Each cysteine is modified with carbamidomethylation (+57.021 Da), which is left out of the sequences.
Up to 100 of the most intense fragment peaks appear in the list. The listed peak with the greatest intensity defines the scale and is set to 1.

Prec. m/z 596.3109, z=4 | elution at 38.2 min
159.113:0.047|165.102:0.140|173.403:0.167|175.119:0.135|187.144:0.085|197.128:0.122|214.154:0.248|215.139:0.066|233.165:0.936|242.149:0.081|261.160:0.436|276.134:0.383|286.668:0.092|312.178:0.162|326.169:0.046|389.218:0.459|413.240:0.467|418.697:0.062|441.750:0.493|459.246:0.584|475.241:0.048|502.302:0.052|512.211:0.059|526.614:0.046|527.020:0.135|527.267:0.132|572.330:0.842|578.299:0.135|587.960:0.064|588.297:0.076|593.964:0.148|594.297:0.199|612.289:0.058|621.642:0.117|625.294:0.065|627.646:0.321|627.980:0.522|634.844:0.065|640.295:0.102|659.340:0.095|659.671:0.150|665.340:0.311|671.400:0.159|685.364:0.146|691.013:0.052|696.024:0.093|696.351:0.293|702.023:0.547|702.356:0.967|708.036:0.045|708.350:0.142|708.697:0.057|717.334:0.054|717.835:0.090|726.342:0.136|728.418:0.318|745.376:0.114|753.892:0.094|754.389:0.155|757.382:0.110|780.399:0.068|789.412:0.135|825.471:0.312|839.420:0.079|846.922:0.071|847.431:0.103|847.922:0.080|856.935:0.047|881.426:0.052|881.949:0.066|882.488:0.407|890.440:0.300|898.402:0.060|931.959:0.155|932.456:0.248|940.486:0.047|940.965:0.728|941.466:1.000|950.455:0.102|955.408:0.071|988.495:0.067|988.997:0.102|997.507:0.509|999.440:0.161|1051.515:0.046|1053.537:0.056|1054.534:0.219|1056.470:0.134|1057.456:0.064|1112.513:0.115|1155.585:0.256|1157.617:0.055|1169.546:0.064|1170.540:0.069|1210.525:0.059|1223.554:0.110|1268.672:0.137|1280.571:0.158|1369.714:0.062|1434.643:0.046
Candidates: {"IFQITSN(deam)AHTLTGDGPGVLFHR": "98%"}
Mods: deamidation on N7
Molecular formula: C107H164N30O32
Monoisotopic mass: 2381.2128 Da
Mass error: +0.7 ppm
Share of listed intensity explained: 66%
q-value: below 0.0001
Protein match: Succinate dehydrogenase flavoprotein subunit (sdhA, A0A0D8FVX5)
Neutral mass: 2381.214 Da
Order not fixed by the main ion series: I1-F2, G13-D14
Peak annotations: y18^2+ isotope (941.466) | a2 (233.165) | y4 (572.330) | y18^2+ (940.965) | y3 (459.246) | y18^3+ isotope (627.980) | y8^2+ (441.750) | y7^2+ (413.240) | b3 (389.218) | b2 (261.160) | y8 (882.488) | int. FQ (276.134) | y18^3+ (627.646) | y6 (728.418) | y7 (825.471) | y19^3+ (665.340) | y17^2+ (890.440) | y11 (1155.585) | y18-17^2+ (932.456) | int. QI-28 (214.154) | y10 (1054.534) | y17^3+ isotope (594.297) | y2 (312.178) | y5 (671.400) | y14^2+ isotope (754.389) | y18-18^2+ (931.959) | y17^3+ (593.964) | y13^2+ (685.364) | y12 (1268.672) | y11^2+ (578.299) | y15^2+ (789.412) | y1 (175.119) | int. IT-18 (197.128) | y14-17^2+ (745.376) | y16^2+ isotope (847.431) | y19-17^2+ (988.997) | y14^2+ (753.892) | y4^2+ (286.668) | int. IT-28 (187.144) | int. QI (242.149) | y16^2+ (846.922) | y19-18^2+ (988.495) | int. IT (215.139) | y12^2+ (634.844) | y13 (1369.714) | b4 (502.302) | y15^3+ (526.614)

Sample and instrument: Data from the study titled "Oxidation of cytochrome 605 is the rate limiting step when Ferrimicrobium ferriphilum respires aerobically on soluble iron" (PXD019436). Species sampled: Ferrimicrobium acidiphilum DSM 19497. Conditions of this sample: strain: DSM 19497; material: cells. Digestion: trypsin. Note that the data were acquired on Orbitrap Fusion with HCD fragmentation.